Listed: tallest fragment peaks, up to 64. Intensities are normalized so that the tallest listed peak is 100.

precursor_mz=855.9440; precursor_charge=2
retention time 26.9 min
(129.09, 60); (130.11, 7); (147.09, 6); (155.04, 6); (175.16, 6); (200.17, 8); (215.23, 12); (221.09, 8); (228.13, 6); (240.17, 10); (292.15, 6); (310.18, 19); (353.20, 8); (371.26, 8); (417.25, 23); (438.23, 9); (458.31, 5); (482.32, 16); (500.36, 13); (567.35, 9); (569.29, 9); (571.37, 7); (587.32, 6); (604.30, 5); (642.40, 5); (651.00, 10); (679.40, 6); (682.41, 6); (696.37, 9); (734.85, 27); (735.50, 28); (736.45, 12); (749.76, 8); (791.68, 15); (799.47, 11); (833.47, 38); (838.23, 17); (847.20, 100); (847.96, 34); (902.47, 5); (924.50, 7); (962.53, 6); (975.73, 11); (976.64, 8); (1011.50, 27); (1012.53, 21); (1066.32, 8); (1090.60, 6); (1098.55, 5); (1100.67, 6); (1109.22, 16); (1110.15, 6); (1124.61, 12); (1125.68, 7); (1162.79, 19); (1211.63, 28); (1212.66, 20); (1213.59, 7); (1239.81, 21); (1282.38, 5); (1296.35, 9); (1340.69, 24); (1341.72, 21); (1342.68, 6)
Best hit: ELKESLSEVEEKYK, probability 0.99
Modifications: none
Elemental formula: C75H123N17O28
Error: +0.6 ppm
Matched intensity: 56%
Bond coverage: 12 of 13
From protein: Leucine-rich repeat flightless-interacting protein 2 (Lrrfip2, A0A668KLE1)
Precursor neutral mass: 1709.873 Da
Explained peaks:
(129.09, 60) y1-H2O; (130.11, 7) unknown; (147.09, 6) y1; (155.04, 6) unknown; (175.16, 6) unknown; (200.17, 8) unknown; (215.23, 12) a2; (221.09, 8) unknown; (228.13, 6) unknown; (240.17, 10) unknown; (292.15, 6) y2-H2O; (310.18, 19) y2; (353.20, 8) b3-H2O; (371.26, 8) b3; (417.25, 23) unknown; (438.23, 9) y3; (458.31, 5) unknown; (482.32, 16) b4-H2O; (500.36, 13) b4; (567.35, 9) y4; (569.29, 9) b5-H2O; (571.37, 7) unknown; (587.32, 6) b5; (604.30, 5) unknown; (642.40, 5) unknown; (651.00, 10) unknown; (679.40, 6) y5-NH3; (682.41, 6) b6-H2O; (696.37, 9) y5; (734.85, 27) y12 2+; (735.50, 28) unknown; (736.45, 12) unknown; (749.76, 8) unknown; (791.68, 15) y13 2+; (799.47, 11) unknown; (833.47, 38) unknown; (838.23, 17) unknown; (847.20, 100) parent-H2O 2+; (847.96, 34) unknown; (902.47, 5) unknown; (924.50, 7) y7; (962.53, 6) unknown; (975.73, 11) unknown; (976.64, 8) unknown; (1011.50, 27) y8; (1012.53, 21) y8 iso1; (1066.32, 8) unknown; (1090.60, 6) unknown; (1098.55, 5) unknown; (1100.67, 6) unknown; (1109.22, 16) unknown; (1110.15, 6) unknown; (1124.61, 12) y9; (1125.68, 7) y9 iso1; (1162.79, 19) unknown; (1211.63, 28) y10; (1212.66, 20) y10 iso1; (1213.59, 7) unknown; (1239.81, 21) unknown; (1282.38, 5) unknown; (1296.35, 9) unknown; (1340.69, 24) y11; (1341.72, 21) y11 iso1; (1342.68, 6) unknown

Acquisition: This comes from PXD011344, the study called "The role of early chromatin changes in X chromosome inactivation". This one is from Mus musculus. The sample: strain: TX1072 female embryonic stem cell line or derived clone; material: embryonic stem cell nuclear extract; extract: anti-FLAG immunoprecipitation, on-bead digest. The digest was prepared with trypsin. The mass spectrometer used was Orbitrap Fusion, with HCD as the fragmentation method. Fragments were measured at unit resolution, so match them within 0.5 m/z.